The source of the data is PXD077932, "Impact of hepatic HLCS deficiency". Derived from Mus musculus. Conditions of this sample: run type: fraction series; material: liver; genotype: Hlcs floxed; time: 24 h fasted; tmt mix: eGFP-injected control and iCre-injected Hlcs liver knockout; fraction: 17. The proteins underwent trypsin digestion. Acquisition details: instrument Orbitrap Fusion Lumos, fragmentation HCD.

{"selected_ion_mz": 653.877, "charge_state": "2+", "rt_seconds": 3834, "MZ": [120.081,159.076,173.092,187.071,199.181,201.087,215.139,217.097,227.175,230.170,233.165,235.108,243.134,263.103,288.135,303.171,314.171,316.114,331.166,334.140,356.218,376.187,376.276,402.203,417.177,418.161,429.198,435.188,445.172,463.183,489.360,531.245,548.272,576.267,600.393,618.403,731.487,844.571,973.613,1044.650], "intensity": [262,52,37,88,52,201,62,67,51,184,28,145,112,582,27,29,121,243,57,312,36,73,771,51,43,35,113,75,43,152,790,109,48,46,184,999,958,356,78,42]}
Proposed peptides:
* FDAELLEIK[+229.1629] [very high, 99%]
Chemical formula: C58[13C]4H100N11[15N]O18 | Bond coverage: 7 of 8 | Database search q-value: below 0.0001 | Protein match: RWD domain-containing protein 1 (Rwdd1, Q9CQK7) | Protein positions: 158-166 | Measured neutral mass: 1305.739 Da
Identified fragments: 120.081 (imm F), 159.076 (int. DA-28), 173.092 (int. AE-28), 187.071 (int. DA), 199.181 (int. LL-28), 201.087 (int. AE), 215.139 (int. EL-28), 227.175 (int. LL), 230.170 (tag ion), 235.108 (a2), 243.134 (int. EL), 263.103 (b2), 314.171 (int. AEL), 316.114 (int. DAE), 334.140 (b3), 356.218 (int. ELL), 376.276 (y1), 429.198 (int. DAEL), 435.188 (a4), 445.172 (b4-18), 463.183 (b4), 489.360 (y2), 548.272 (a5), 576.267 (b5), 600.393 (y3-18), 618.403 (y3), 731.487 (y4), 844.571 (y5), 973.613 (y6), 1044.650 (y7)